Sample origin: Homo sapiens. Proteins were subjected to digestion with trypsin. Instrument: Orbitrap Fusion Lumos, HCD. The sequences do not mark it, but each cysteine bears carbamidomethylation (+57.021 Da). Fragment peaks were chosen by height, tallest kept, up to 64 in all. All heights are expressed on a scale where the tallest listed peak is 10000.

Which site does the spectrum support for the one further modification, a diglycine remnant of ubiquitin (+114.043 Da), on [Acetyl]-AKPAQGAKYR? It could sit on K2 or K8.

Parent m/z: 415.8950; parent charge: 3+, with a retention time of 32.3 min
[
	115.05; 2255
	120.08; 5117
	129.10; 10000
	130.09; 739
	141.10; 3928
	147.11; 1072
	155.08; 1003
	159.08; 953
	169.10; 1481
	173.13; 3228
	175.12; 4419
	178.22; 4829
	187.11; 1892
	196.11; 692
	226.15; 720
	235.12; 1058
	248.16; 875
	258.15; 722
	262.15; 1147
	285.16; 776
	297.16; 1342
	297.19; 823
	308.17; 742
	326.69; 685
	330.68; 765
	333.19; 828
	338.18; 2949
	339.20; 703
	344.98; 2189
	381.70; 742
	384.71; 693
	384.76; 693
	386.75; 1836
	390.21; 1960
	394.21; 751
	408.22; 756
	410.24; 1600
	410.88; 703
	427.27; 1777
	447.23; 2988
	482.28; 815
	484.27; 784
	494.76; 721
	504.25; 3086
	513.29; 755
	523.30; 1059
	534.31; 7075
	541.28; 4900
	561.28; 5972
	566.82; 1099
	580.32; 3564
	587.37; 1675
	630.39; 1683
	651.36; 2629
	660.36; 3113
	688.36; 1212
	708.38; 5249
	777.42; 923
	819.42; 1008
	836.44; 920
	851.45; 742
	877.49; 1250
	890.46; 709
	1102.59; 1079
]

The site is K8, that is, [Acetyl]-AKPAQGAK[GG]YR. Supporting ion data: y3 at 580.32, y4 at 651.36 and y5 at 708.38. Fit: K8, not K2.

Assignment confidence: 99%
Peak identities: 175.12 is y1 | 338.18 is y2 | 339.20 is b3 | 410.24 is b4 | 566.82 is y9 2+ | 580.32 is y3 | 651.36 is y4 | 708.38 is y5 | 819.42 is y6-NH3 | 836.44 is y6 | 890.46 is y7-NH3